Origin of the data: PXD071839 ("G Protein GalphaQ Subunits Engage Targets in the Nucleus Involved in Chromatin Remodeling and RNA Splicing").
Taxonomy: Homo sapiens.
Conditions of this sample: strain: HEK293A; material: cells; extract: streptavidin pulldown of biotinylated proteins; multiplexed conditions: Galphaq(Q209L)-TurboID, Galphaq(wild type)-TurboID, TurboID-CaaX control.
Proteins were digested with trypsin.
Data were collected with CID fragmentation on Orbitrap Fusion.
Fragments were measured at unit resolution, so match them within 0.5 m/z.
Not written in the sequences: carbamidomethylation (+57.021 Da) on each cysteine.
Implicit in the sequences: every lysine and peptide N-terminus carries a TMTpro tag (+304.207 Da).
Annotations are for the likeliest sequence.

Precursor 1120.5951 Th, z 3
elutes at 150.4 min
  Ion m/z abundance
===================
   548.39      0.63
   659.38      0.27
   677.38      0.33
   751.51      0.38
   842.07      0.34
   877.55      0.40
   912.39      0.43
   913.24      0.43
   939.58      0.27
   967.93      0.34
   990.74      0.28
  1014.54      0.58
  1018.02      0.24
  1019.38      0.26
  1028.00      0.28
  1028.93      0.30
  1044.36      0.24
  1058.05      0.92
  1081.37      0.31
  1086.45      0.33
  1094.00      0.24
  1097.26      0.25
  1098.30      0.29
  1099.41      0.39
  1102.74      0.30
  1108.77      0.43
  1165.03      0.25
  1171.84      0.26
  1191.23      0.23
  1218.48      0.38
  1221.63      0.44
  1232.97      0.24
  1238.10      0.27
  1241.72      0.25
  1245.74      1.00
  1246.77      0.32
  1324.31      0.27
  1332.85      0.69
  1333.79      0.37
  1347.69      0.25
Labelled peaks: 1245.74 -> y(9)+, 1058.05 -> b(17)++, 1332.85 -> y(10)+, 548.39 -> y(2)+, 1014.54 -> b(16)++, 877.55 -> y(5)+ or b(5)+, 1333.79 -> y(10)+ 13C, 842.07 -> b(13)++, 677.38 -> y(3)+, 1246.77 -> y(9)+ 13C, 990.74 -> y(6)+, 659.38 -> y(3)-H2O+, 1347.69 -> b(10)+
Plausible peptides: {"MVQTIQAAAETAYDMVSPGTLSIEPK": "strong"}
PTMs: only the fixed ones
Chemical formula: C135[13C]14H245N31[15N]4O47S2
Monoisotopic mass: 3358.7650 Da
Matched intensity: 43%
Cleavages seen: 7 of 25
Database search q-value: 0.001
Protein's organism: Homo sapiens
Neutral mass: 3358.763 Da